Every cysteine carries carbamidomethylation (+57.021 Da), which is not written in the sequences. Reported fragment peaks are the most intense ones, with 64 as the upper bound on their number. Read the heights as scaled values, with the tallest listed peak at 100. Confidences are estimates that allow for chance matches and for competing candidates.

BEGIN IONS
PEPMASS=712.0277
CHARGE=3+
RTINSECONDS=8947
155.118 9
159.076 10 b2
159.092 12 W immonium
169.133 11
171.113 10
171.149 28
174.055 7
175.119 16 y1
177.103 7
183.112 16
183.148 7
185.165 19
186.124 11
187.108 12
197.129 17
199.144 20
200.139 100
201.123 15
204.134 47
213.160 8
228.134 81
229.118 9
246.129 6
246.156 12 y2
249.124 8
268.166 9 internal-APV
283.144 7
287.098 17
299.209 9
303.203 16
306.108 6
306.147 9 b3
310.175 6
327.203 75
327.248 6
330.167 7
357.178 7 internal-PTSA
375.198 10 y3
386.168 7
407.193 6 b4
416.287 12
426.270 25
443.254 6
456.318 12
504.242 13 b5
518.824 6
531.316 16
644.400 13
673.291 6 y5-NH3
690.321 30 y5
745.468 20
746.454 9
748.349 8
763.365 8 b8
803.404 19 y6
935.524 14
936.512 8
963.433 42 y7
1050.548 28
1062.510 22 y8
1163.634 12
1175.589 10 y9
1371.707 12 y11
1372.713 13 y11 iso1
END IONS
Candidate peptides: {"SAFTPTSAPVLVCLWEEAR": "99%"}
PTMs: only the fixed ones | Chemical formula: C96H148N24O29S | Theoretical neutral mass: 2133.0565 Da | Intensity explained: 25% | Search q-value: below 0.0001 | Source protein: Predicted acyltransferase (Rmet_1833, Q1LMB4) | Measured neutral mass: 2133.061 Da

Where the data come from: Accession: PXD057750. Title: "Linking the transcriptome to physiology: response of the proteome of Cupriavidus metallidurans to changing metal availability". Sample origin: Cupriavidus metallidurans CH34. Conditions of this sample: medium: Tris-buffered mineral salt medium with sodium gluconate. Protease used: trypsin. The peptide ions were fragmented by HCD; the mass spectrometer was Orbitrap Exploris 480.